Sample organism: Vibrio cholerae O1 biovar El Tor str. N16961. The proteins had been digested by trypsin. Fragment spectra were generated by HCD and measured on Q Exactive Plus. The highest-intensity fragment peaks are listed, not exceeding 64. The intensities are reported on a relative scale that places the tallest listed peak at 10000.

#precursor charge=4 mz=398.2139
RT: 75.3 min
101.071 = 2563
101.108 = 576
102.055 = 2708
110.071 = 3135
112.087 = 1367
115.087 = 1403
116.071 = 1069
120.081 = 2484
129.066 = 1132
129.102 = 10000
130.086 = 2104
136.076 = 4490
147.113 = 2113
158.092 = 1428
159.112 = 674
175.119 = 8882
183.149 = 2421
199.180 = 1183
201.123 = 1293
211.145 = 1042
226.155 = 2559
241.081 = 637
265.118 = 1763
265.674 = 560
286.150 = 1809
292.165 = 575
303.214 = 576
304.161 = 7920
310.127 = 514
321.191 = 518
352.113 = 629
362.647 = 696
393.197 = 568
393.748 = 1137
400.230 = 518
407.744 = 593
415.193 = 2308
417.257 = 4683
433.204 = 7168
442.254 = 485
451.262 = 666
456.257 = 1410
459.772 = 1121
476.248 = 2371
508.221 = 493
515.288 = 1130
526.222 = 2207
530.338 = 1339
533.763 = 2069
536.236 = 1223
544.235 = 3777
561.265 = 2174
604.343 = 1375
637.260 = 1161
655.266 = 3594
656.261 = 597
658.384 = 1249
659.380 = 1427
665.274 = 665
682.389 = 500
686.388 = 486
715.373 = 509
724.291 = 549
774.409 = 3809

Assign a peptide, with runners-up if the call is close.
KPSYKPLSQQEER (0.99)

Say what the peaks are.
175.119,y1
304.161,y2
433.204,y3
561.265,y4
226.155,b2
476.248,b4
604.343,b5
407.744,b7²⁺
451.262,b8²⁺
515.288,b9²⁺
158.092,y1-NH3
286.150,y2-H2O
415.193,y3-H2O
544.235,y4-NH3
442.254,b8-H2O²⁺
101.108,a1
183.149,internal PL-CO
201.123,internal LS
211.145,internal PL
292.165,internal YK
686.388,internal PSYKPL
101.071,immonium Q
102.055,immonium E
112.087,immonium R-NH3
136.076,immonium Y

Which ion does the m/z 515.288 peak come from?
That's b9²⁺ at m/z 515.288, in other words the first 9 residues (KPSYKPLSQ), charge 2+.